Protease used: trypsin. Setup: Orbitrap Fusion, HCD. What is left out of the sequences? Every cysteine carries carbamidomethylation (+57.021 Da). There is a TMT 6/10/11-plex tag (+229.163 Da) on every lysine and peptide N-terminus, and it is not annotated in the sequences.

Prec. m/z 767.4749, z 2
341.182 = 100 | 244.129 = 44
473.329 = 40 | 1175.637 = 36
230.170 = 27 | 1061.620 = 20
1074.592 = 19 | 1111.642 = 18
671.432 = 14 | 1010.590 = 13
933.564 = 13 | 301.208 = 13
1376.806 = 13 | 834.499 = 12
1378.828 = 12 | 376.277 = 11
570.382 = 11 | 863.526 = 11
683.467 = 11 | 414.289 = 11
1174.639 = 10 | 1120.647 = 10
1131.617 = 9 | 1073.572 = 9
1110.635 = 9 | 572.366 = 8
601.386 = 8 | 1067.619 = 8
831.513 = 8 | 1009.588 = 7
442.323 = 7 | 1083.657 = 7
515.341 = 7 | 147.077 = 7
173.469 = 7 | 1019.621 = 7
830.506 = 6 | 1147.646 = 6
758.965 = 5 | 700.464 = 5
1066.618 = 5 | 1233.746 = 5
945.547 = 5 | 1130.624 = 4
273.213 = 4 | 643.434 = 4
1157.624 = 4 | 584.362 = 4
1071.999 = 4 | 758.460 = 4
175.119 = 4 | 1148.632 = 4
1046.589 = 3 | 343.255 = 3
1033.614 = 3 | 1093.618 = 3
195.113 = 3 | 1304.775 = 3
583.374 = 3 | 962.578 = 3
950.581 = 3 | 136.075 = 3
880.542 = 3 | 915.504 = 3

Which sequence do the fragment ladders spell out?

Precursor m/z 767.4749, charge 2+, neutral mass 1532.935 Da.

y ions: C-terminus first, starting mass water plus a proton (19.018):
y1 376.277: +357.259 = K(+229.16)
y2 473.329: +97.052 = P
y3 601.386: +128.057 = Q
y4 700.464: +99.078 = V
y5 863.526: +163.062 = Y
y6 962.578: +99.052 = V
y8 1120.647: +158.069 = a mass that would fit A + S, or G + T
y9 1233.746: +113.099 = L/I
Mass difference, last y ion to MH+: 300.20 = A with the terminal +229.16

b ladder from the N-terminus, baseline proton = 1.007:
b1 301.208: +300.201 = A with the terminal +229.16
b2 414.289: +113.081 = L/I
b3 515.341: +101.052 = T
b4 572.366: +57.025 = G
b5 671.432: +99.066 = V
b6 834.499: +163.067 = Y
b7 933.564: +99.065 = V
b8 1061.620: +128.056 = Q
Last b ion to MH+ minus water: 454.31 = a mass that would fit K(+229.16) + P

Result: AITGVYVQPK, 1532.933 Da (calculated). The masses do not tell L from I, so that choice is not read from the ladders.

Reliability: 99%
Fragment annotation: 473.329: y2; 230.170: whole tag; 1061.620: b8; 671.432: b5; 933.564: b7; 301.208: b1; 834.499: b6; 376.277: y1; 863.526: y5; 414.289: b2; 1120.647: y8; 572.366: b4; 601.386: y3; 515.341: b3; 1019.621: y7; 758.965: prec-NH3²⁺; 700.464: y4; 1233.746: y9; 945.547: y6-NH3; 273.213: a1; 643.434: a5; 584.362: y3-NH3; 758.460: prec-H2O²⁺; 583.374: y3-H2O; 962.578: y6; 136.075: imm. Y